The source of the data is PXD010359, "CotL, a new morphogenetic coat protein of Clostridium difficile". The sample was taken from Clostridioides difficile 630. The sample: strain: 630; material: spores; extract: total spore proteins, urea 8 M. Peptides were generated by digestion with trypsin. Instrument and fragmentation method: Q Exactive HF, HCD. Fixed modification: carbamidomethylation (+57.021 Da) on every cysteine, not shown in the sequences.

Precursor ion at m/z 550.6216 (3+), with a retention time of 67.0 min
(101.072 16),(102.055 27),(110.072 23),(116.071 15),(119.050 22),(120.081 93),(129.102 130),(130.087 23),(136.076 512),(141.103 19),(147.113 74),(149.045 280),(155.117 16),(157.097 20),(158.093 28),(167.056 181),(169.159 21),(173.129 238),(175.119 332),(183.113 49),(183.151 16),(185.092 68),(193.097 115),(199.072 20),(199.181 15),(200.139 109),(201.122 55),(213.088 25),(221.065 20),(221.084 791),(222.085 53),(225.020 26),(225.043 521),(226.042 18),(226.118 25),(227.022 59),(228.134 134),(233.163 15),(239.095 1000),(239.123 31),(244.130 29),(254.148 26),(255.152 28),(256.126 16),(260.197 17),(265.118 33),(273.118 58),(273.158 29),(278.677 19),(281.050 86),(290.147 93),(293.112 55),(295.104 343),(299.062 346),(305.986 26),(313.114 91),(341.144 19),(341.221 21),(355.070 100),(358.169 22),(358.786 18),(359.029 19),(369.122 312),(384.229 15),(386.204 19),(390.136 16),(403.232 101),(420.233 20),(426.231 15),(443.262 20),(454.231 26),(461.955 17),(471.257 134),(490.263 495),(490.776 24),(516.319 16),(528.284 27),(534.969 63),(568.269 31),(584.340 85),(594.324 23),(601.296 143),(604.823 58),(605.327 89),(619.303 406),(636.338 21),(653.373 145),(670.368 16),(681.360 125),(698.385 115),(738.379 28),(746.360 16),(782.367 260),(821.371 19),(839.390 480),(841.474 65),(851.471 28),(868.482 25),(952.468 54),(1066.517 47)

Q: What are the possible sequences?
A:
- DKNILNLGYESIDR (0.99)

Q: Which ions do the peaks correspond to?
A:
* 102.055 = imm E
* 136.076 = imm Y
* 158.093 = y1-NH3
* 175.119 = y1
* 226.118 = b2-H2O
* 244.130 = b2
* 273.118 = y2-NH3
* 290.147 = y2
* 341.144 = b3-NH3
* 341.221 = int NIL
* 358.169 = b3
* 386.204 = y3-NH3
* 403.232 = y3
* 426.231 = b8-NH3²⁺
* 443.262 = a4
* 454.231 = b4-NH3
* 471.257 = b4
* 490.263 = y4
* 584.340 = b5
* 601.296 = y5-H2O
* 619.303 = y5
* 681.360 = b6-NH3
* 698.385 = b6
* 738.379 = b13²⁺
* 782.367 = y6
* 839.390 = y7
* 851.471 = b8-NH3
* 868.482 = b8
* 952.468 = y8
* 1066.517 = y9

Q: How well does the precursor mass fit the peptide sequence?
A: Theoretical m/z = 550.6213, thus error = +0.6 ppm.